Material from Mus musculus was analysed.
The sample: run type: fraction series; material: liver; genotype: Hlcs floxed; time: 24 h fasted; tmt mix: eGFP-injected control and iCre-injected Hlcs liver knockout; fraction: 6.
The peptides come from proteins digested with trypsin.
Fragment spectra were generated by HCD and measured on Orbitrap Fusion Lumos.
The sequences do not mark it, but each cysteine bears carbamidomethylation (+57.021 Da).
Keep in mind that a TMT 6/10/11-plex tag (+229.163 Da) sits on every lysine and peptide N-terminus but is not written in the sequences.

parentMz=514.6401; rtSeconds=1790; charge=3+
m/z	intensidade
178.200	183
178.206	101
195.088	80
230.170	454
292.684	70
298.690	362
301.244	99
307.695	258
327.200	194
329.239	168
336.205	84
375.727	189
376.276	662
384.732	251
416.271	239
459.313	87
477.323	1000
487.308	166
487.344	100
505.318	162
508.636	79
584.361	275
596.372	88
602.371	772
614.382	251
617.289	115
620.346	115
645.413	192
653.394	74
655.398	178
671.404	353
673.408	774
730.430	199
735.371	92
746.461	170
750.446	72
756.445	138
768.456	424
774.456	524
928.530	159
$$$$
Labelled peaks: 195.088 internal-GH; 230.170 tag ion; 298.690 y3-H2O²⁺; 301.244 a1; 307.695 y3²⁺; 327.200 y4-H2O²⁺; 329.239 b1; 336.205 y4²⁺; 375.727 y5-H2O²⁺; 376.276 y1; 384.732 y5²⁺; 416.271 b2; 459.313 y2-H2O; 477.323 y2; 487.344 a3; 508.636 p-H2O³⁺; 584.361 b4-H2O; 596.372 y3-H2O; 602.371 b4; 614.382 y3; 645.413 a5; 653.394 y4-H2O; 655.398 b5-H2O; 671.404 y4; 673.408 b5; 746.461 a6; 750.446 y5-H2O; 756.445 b6-H2O; 768.456 y5; 774.456 b6; 928.530 b8
Match: VSVSATPGHTK
Match confidence: very strong, 99%
PTMs: only the fixed ones
Calculated mass: 1540.8979 Da
Intensity explained: 88%
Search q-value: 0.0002
Observed mass: 1540.898 Da
Stretches of unproven order: V3-S4